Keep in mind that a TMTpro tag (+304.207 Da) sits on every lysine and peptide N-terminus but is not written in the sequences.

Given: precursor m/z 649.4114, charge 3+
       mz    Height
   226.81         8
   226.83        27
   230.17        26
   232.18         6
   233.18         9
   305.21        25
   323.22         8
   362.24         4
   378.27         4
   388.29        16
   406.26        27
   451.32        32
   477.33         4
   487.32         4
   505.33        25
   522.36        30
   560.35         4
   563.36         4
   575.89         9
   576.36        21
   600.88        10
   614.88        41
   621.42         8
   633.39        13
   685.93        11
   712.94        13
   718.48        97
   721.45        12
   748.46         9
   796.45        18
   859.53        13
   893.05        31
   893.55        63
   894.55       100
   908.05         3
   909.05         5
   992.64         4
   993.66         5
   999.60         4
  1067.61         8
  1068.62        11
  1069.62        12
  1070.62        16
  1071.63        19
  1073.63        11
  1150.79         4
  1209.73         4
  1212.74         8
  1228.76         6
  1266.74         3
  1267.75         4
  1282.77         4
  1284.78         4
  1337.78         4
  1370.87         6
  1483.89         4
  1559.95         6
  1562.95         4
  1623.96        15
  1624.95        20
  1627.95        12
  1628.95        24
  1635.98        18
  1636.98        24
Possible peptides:
#1 TVAGYKPVAK | 0.99
Mods: only the fixed ones; Mass error: -3.0 ppm; Bonds covered: 9 of 9; Observed mass: 1945.212 Da
What each peak is: y4 (718.48), b6++ (614.88), y1 (451.32), y2 (522.36), b1 (406.26), b2 (505.33), tag ion (305.21), b3 (576.36), b5 (796.45), b8++ (712.94), b4 (633.39), y8++ (721.45), y7++ (685.93), b9++ (748.46), y5++ (575.89), y3 (621.42), b6 (1228.76), y7 (1370.87), b2-H2O (487.32), a2 (477.33), y5 (1150.79), a1 (378.27)

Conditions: Digestion enzyme: trypsin. The instrument in this experiment was Orbitrap Fusion Lumos.